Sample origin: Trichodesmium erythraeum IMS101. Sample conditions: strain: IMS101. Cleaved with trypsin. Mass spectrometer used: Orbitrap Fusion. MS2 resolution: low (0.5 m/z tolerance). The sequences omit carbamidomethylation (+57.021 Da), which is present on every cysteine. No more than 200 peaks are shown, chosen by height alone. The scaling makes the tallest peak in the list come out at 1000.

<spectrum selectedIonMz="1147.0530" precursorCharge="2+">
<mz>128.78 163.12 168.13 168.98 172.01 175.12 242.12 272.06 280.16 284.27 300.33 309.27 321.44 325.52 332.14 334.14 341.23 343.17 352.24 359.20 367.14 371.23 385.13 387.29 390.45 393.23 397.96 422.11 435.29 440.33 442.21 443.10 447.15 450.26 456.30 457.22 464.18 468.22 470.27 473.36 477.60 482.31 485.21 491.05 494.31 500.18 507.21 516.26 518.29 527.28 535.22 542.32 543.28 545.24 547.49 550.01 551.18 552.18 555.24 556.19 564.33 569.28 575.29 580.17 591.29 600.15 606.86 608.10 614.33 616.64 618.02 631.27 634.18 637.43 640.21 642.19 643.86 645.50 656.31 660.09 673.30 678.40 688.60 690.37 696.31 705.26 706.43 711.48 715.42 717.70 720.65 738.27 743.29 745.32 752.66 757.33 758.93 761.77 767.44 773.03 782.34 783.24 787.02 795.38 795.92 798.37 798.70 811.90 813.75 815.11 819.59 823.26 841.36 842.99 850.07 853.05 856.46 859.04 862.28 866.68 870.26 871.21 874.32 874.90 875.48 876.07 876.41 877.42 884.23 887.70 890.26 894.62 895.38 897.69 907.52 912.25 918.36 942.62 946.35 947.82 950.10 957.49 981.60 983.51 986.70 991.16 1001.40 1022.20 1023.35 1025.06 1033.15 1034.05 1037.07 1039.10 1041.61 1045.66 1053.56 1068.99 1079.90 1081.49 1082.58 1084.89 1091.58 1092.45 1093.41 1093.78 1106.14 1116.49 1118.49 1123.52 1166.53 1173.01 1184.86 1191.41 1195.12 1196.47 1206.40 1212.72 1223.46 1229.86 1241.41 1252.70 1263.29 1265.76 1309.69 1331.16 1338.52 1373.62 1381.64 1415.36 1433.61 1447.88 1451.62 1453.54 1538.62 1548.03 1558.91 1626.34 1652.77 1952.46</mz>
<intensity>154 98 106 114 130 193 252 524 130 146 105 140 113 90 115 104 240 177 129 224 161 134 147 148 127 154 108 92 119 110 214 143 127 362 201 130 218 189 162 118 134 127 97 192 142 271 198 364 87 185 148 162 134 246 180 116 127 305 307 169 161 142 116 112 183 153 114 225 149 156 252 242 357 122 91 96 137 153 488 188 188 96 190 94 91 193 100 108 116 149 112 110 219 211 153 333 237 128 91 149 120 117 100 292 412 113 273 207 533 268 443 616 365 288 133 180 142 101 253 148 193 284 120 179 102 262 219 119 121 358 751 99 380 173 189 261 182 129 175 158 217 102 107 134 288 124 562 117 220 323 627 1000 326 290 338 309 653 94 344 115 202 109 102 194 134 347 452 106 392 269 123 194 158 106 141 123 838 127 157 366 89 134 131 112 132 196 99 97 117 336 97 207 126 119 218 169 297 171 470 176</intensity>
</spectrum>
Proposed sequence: DVGIVAISSNNIESHPDDAPDK
Confidence: 90%
Could also be: -
Modified residues: none
Formula: C96H153N27O38
Monoisotopic mass: 2292.0870 Da
Precursor error: +1.9 ppm
Protein's organism: Trichodesmium erythraeum
Stretches of unproven order: D1-G3, V5-A6, I12-E13, S14-H15, D18-A19, P20-K22
Interpreted peaks: 272.06: b3+, 359.20: y3+, 367.14: b4-H2O+, 385.13: b4+, 456.30: a5+, 527.28: a6+ or y5-H2O+, 545.24: y5+, 555.24: b6+, 660.09: y6+, 757.33: y7+, 813.75: y15++, 981.60: y9+, 1223.46: y11+, 1381.64: b14-H2O+, 1451.62: y13+, 1538.62: y14+